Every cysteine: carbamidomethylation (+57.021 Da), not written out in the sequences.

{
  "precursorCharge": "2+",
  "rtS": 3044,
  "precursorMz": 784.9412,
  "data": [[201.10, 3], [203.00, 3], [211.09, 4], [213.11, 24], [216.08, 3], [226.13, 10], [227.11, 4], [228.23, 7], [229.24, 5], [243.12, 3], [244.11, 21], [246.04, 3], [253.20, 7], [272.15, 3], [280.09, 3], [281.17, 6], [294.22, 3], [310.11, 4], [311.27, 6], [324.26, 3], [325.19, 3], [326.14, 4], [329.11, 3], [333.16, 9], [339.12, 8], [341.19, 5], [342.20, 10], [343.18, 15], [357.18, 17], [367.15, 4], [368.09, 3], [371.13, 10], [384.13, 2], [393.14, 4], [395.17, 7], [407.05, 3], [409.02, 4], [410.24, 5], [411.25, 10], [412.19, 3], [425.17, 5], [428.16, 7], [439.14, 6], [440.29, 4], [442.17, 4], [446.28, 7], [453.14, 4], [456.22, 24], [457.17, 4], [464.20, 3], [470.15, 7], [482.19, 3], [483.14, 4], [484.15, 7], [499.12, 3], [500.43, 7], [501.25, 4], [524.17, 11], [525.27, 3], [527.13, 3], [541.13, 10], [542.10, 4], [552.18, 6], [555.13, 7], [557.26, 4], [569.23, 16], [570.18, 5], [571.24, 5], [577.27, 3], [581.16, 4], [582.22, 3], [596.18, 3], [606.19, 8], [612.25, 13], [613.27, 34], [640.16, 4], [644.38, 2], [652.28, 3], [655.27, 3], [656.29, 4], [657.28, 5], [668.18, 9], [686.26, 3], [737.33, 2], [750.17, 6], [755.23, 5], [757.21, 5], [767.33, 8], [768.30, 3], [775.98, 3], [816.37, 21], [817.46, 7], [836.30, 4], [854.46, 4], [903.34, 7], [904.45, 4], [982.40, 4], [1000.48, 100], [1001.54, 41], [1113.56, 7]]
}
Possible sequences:
1) LVENLPSPLCISVK (firm)
PTMs: only the fixed ones; Formula: C70H121N17O21S; Calculated mass: 1567.8644 Da; Matched intensity: 42%; Bonds covered: 10 of 13; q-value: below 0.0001; Protein: Sporulation kinase A (kinA, P16497); Protein positions: 148-161; Organism: Bacillus subtilis
Peak identities: y9 (1000.48), y9 iso1 (1001.54), b2 (213.11), b4 (456.22), y7 (816.37), b5 (569.23), b3 (342.20), a5 (541.13), y3 (333.16), y5 (606.19), y8 (903.34), y10 (1113.56), y7 iso1 (817.46), y4 (446.28), b4-17 (439.14), b5-17 (552.18), b5 iso1 (570.18), b4 iso1 (457.17), y8 iso1 (904.45), y2 (246.04)

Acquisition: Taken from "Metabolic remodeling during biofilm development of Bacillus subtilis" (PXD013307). Source organism: Bacillus subtilis subsp. subtilis NCIB 3610 = ATCC 6051 = DSM 10. Conditions of this sample: strain: NCIB 3610; material: pellicle biofilm cells; time: 32 h. Proteins were cut into peptides with trypsin. Method used for fragmentation: HCD. The fragment scans are low resolution (about ±0.5 m/z).